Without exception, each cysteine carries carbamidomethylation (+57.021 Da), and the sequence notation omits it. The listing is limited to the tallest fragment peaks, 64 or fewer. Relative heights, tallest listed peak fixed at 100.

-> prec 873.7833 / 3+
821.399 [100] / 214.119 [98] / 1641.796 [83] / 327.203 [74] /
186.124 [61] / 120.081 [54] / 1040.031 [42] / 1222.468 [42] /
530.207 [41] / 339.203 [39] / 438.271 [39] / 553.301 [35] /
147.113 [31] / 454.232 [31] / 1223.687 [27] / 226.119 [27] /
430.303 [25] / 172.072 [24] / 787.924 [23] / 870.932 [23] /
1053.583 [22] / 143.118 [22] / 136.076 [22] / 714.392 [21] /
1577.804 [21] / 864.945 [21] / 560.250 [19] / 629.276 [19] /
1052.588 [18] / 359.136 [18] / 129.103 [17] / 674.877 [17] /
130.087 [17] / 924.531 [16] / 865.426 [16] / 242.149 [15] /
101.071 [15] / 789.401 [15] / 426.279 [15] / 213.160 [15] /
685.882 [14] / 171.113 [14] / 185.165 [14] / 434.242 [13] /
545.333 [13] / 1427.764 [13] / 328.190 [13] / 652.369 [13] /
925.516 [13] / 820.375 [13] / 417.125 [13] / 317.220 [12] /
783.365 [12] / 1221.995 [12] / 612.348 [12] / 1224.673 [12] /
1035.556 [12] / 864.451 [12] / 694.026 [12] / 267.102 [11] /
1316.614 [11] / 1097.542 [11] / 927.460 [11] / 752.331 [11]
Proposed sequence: NVLVDPQLVPGGGAAEM(+15.99)AVSHALTEK, high
PTMs: oxidation on M17; Theoretical neutral mass: 2618.3374 Da; Intensity explained: 46%; From protein: T-complex protein 1 subunit gamma (CCT3, A0A8V1ACX6); Protein positions: 400-425; Protein's organism: Gallus gallus; Precursor neutral mass: 2618.328 Da
Assignments: [(147.11, "y1"), (1641.80, "y17"), (821.40, "y17^2"), (870.93, "y18^2"), (1040.03, "y21^2"), (1097.54, "y22^2"), (214.12, "b2"), (327.20, "b3"), (129.10, "y1-H2O"), (130.09, "y1-NH3"), (789.40, "y17-CH4SO^2"), (186.12, "a2"), (172.07, "GGG internal"), (339.20, "PQL internal"), (438.27, "PQLV internal"), (454.23, "DPQL internal"), (101.07, "immonium Q")]

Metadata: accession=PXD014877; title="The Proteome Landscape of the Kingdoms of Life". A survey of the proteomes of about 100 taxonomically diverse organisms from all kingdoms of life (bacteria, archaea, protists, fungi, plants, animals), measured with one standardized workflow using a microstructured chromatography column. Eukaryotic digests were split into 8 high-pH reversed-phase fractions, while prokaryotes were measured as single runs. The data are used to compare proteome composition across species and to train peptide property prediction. Recorded for this sample: organism: Gallus gallus; fraction: high-pH fraction 7. The enzyme used for digestion was trypsin. Instrument: Q Exactive, HCD.